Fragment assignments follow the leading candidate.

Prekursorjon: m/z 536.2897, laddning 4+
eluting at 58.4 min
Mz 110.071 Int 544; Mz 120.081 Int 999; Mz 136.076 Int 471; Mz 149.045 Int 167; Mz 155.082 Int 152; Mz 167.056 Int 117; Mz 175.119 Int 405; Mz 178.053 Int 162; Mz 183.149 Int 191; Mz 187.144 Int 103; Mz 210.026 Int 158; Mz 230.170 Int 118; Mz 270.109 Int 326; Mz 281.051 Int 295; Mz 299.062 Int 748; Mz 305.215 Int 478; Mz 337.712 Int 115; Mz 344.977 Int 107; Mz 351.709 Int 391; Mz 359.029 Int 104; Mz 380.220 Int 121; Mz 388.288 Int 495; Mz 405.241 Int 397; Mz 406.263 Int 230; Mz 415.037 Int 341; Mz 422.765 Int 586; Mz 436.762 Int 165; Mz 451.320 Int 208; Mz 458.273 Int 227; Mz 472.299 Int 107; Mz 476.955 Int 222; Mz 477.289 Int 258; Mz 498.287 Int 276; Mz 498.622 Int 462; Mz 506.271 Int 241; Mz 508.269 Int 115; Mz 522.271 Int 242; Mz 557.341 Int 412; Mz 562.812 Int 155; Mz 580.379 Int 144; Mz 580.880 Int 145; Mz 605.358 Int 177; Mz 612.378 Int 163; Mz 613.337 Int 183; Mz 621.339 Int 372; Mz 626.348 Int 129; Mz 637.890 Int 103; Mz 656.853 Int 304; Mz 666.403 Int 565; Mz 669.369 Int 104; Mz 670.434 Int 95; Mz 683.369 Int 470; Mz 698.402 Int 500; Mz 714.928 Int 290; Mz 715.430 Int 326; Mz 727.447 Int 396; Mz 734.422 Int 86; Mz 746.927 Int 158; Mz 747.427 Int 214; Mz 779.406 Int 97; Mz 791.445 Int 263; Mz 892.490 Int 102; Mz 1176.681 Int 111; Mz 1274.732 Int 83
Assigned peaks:
| m/z | ion |
|---|---|
| 175.119 | y(1) |
| 405.241 | y(6)^2 |
| 506.271 | y(8)^2 |
| 562.812 | y(9)^2 |
| 613.337 | y(10)^2 |
| 656.853 | y(11)^2 |
| 406.263 | b(1) |
| 626.348 | b(3) |
| 683.369 | b(4) |
| 110.071 | imm(H) |
| 120.081 | imm(F) |
| 136.076 | imm(Y) |
| 305.215 | cleaved tag |
Call: [TMTpro]-TYGGFSTISDHEVIRR - 99%
PTMs: a TMTpro tag on the N-terminus
Monoisotopic mass: 2141.1190 Da
Mass error: +5.0 ppm
Cleavages seen: 9 of 15
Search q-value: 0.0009
Taxon: Mus musculus
Observed mass: 2141.130 Da

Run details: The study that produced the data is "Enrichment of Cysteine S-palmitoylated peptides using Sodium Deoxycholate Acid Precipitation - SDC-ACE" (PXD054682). Species listed for the study: Acyrthosiphon pisum and Mus musculus. Experimental condition: material: tissue membrane protein fraction (pooled TMT mix of six tissues); tmt channels: kidney, heart, brain, liver, brown adipose tissue, white adipose tissue (2 replicates each), tissue mixture; extract: SDC-ACE enriched de-palmitoylated peptides; method: TMTpro labelling, high pH RP fractionation, Orbitrap Exploris 480, HCD; fraction: high pH fraction 04. Digestion enzyme: trypsin. Tandem mass spectra were obtained by HCD.